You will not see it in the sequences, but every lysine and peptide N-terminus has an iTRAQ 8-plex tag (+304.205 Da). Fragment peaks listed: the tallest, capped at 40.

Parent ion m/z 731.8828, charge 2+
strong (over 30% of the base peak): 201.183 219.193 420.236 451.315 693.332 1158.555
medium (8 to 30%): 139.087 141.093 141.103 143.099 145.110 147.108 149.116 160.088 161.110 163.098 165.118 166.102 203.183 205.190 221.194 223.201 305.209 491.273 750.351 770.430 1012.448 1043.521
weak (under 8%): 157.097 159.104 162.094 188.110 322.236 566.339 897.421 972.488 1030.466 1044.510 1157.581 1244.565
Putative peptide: DASDGFDK
Confidence: firm, 99%
Modifications: only the fixed ones | Monoisotopic mass: 1461.7561 Da | Precursor mass error: -3.4 ppm | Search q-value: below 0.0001 | Source protein: Microtubule-associated protein 1Aa (A0A3Q1ES06) | Residues: 834-841
Ions assigned:
- 420.236: b1
- 451.315: y1
- 693.332: b4
- 1012.448: b7
- 770.430: y4
- 305.209: tag ion
- 491.273: b2
- 1043.521: y7
- 750.351: b5
- 566.339: y2
- 897.421: b6
- 972.488: y6

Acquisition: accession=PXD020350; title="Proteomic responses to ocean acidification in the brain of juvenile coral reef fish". Sample origin: Acanthochromis polyacanthus. Proteolysis was carried out with trypsin. Instrument = Q Exactive HF.